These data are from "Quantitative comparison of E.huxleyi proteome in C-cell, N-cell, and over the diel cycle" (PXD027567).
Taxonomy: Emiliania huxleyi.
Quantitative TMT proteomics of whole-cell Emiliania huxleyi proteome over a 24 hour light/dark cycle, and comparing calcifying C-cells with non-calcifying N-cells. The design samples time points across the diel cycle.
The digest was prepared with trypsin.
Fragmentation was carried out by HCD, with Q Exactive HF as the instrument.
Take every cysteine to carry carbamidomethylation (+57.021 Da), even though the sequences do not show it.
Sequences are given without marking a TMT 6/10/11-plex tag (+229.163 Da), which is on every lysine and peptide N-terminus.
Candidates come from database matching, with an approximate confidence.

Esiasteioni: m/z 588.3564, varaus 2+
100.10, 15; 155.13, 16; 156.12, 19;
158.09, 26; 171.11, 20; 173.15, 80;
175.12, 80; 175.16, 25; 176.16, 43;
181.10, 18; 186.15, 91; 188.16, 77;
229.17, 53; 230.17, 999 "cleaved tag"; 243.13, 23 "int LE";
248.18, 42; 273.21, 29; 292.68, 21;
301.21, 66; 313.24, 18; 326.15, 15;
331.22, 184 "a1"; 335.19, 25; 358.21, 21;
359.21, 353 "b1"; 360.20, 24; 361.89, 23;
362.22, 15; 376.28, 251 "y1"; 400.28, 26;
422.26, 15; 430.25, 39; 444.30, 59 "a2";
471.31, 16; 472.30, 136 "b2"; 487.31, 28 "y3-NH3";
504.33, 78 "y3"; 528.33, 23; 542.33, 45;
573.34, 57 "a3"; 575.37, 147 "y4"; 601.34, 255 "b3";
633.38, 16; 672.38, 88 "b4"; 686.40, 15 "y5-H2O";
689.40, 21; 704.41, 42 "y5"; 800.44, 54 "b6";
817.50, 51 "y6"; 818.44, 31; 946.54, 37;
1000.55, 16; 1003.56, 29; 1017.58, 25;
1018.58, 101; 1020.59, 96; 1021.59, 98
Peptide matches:
  ELEAAGK: fairly confident, 95%
PTMs: only the fixed ones
Precursor mass error: +1.6 ppm
Backbone bonds with an ion: 5 of 6
Neutral mass: 1174.698 Da
Residues whose order the peaks leave open: A5-G6